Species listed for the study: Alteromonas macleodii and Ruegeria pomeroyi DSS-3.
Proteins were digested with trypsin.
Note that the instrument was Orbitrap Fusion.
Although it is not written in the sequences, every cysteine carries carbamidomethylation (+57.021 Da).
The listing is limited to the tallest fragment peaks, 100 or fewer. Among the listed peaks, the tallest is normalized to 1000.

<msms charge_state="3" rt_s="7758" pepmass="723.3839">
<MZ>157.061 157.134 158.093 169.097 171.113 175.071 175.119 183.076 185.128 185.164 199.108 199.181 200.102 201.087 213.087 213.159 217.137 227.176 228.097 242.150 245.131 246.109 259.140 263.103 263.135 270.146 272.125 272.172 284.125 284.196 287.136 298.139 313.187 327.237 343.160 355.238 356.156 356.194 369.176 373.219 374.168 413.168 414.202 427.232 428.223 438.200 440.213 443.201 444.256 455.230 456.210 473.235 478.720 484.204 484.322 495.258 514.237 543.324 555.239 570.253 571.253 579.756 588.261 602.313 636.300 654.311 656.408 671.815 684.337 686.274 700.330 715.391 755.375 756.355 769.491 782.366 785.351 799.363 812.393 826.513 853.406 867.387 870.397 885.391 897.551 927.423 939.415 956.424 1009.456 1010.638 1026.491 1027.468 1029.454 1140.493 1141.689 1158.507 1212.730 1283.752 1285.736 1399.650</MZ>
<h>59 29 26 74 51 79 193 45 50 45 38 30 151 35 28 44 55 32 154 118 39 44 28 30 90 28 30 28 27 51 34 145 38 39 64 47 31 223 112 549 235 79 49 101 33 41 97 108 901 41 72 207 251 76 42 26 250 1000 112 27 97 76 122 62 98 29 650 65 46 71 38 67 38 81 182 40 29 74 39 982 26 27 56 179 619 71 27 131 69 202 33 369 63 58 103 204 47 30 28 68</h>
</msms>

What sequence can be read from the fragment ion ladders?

The precursor at m/z 723.3839, charge 3+, has a neutral mass of 2167.130 Da.

y ladder, read from the C-terminal end, beginning with water plus a proton (19.018):
y1 175.119: +156.101 = R
y3 373.219: +198.100 = a gap (could be P + T, in either order)
y4 444.256: +71.037 = A
y5 543.324: +99.068 = V
y6 656.408: +113.084 = L/I
y7 769.491: +113.083 = L/I
y8 826.513: +57.022 = G
y9 897.551: +71.038 = A
y10 1010.638: +113.087 = L/I
y 1283.752: +273.114 = a gap (could be C(+57.02) + L/I, or S + W, in either order)
End of the y ladder to MH+: 884.39 = a stretch that the mass alone does not identify

b-ion series, N-terminus onward, starting at 1.007 (a proton):
b2 175.071: +174.064 = tentatively S + S
b3 246.109: +71.038 = A
b4 374.168: +128.059 = Q
b5 473.235: +99.067 = V
b6 588.261: +115.026 = D
b8 756.355: +168.094 = a gap (could be A + P, in either order)
b9 885.391: +129.036 = E
b10 956.424: +71.033 = A
b11 1027.468: +71.044 = A
b12 1158.507: +131.039 = M
b 1399.650: +241.143 = a gap (could be L/I + Q, in either order)

Partial sequence: [gap 174.064]AQVD[gap 168.094]EAAMLAGLLVA[gap 198.100]R. Any L could be I.

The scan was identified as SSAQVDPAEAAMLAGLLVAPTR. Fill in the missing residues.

174.064 = SS (calculated 174.064)
168.094 = PA (calculated 168.090)
198.100 = PT (calculated 198.100)
Whole peptide: calculated 2167.131 Da, measured 2167.130.

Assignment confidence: very strong, 99%
Peak identities: y5+ = 543.32, y8+ = 826.51, y4+ = 444.26, y6+ = 656.41, y9+ = 897.55, y3+ = 373.22, b11+ = 1027.47, b4+ = 374.17, y3-NH3+ = 356.19, b5+ = 473.24, b12+ = 1158.51, y10+ = 1010.64, y1+ = 175.12, y7+ = 769.49, b9+ = 885.39, b3-H2O+ = 228.10, AQ internal = 200.10, PAE internal = 298.14, b10+ = 956.42, b6+ = 588.26, LAG internal = 242.15, PAEA internal = 369.18, y4-NH3+ = 427.23, QVDP internal = 440.21, PAEAAM internal = 571.25, b8+ = 756.36, b2+ = 175.07, DPAE internal = 413.17, PA internal = 169.10, b5-NH3+ = 456.21, b11-H2O+ = 1009.46, b15+ = 1399.65, QVD internal = 343.16, b2-H2O+ = 157.06, b12-H2O+ = 1140.49, ML-CO internal = 217.14, GLL internal = 284.20, GL internal = 171.11, LA internal = 185.13, AE-H2O internal = 183.08, LV-CO internal = 185.16, LV internal = 213.16, b3+ = 246.11, ML internal = 245.13, PT internal = 199.11, AE internal = 201.09, SAQ internal = 287.14, LL internal = 227.18, b4-H2O+ = 356.16, LL-CO internal = 199.18, y13+ = 1283.75, AEA internal = 272.13, LA-CO internal = 157.13, y2-NH3+ = 259.14, APT internal = 270.15, DP internal = 213.09, DPA internal = 284.13, b9-H2O+ = 867.39, b6-H2O+ = 570.25, y1-NH3+ = 158.09